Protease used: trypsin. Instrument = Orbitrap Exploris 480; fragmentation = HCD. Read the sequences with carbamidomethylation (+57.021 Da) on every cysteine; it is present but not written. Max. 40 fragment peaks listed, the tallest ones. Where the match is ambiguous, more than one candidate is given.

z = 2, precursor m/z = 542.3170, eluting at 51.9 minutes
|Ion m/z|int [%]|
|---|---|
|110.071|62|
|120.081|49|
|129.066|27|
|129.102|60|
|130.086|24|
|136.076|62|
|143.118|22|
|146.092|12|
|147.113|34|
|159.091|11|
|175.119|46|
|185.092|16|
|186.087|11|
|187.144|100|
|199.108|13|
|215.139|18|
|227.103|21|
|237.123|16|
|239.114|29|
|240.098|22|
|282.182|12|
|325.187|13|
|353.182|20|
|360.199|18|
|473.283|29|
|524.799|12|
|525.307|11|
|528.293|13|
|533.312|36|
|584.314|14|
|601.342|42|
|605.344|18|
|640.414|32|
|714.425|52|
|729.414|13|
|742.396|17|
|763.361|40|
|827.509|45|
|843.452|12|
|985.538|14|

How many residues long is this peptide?
9 residues in total.

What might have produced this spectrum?
QQILQIANR (prob. 0.99)

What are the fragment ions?
175.119: y1; 239.114: b2-H2O; 240.098: b2-NH3; 353.182: b3-NH3; 360.199: y3; 473.283: y4; 533.312: precursor-H2O++; 584.314: y5-NH3; 601.342: y5; 714.425: y6; 827.509: y7

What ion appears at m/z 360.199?
m/z 360.199 represents y3, namely the last 3 residues (ANR), charge 1+.

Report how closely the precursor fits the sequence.
Theory gives m/z 542.3171; the error is then -0.2 ppm.

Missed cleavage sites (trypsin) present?
Zero.